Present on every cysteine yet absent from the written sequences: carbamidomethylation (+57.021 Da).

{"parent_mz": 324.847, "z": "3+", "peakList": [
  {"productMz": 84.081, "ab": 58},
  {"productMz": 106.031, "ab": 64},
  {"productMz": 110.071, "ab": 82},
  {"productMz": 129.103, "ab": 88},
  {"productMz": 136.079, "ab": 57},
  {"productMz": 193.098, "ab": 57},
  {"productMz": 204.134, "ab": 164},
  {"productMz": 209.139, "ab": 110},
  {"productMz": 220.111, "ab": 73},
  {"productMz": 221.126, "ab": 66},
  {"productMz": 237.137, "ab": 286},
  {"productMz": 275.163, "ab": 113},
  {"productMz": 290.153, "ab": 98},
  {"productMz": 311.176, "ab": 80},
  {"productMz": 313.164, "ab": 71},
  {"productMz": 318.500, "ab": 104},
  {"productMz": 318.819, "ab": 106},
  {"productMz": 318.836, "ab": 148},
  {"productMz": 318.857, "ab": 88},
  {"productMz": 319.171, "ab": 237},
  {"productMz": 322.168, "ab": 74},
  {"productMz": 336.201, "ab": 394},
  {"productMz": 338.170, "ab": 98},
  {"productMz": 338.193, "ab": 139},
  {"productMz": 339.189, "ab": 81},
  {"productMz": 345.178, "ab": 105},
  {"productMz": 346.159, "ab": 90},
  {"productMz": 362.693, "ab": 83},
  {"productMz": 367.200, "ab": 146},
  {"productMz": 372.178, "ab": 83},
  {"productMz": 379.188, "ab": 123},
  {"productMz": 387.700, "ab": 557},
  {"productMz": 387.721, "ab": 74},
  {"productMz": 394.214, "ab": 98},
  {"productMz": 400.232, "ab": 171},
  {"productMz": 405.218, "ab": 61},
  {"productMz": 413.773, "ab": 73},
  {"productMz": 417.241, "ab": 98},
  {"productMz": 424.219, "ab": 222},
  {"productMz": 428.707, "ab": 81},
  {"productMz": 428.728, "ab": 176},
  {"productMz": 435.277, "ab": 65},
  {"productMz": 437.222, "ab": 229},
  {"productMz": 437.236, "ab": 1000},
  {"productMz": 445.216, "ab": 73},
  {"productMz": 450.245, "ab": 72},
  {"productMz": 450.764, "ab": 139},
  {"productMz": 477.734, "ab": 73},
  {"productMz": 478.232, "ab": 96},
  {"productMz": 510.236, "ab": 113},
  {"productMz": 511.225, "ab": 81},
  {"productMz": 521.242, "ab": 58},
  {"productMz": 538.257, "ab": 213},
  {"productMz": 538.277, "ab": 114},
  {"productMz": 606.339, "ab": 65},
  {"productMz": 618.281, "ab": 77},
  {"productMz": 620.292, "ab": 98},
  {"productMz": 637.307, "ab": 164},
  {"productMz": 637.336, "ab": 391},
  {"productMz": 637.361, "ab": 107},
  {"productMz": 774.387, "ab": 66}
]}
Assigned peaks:
204.134,y2
367.200,y3
424.219,y4
538.257,y5
637.336,y6
319.171,y6++
774.387,y7
387.700,y7++
437.236,y8++
336.201,b3
435.277,b4
275.163,b5++
606.339,b6
129.103,y1-H2O
521.242,y5-NH3
620.292,y6-NH3
379.188,y7-NH3++
209.139,internal VH-CO
237.137,internal VH
450.245,internal VHVN
84.081,immonium K-NH3
110.071,immonium H
Shortlist:
1. VVHVNGYGK, firm
PTMs: none; Chemical formula: C44H69N13O12; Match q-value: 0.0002; Protein's organism: Homo sapiens

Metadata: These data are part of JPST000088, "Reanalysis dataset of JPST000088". The sample analysed here came from Homo sapiens. Peptides were produced with trypsin as the protease. The instrument used was TripleTOF 5600.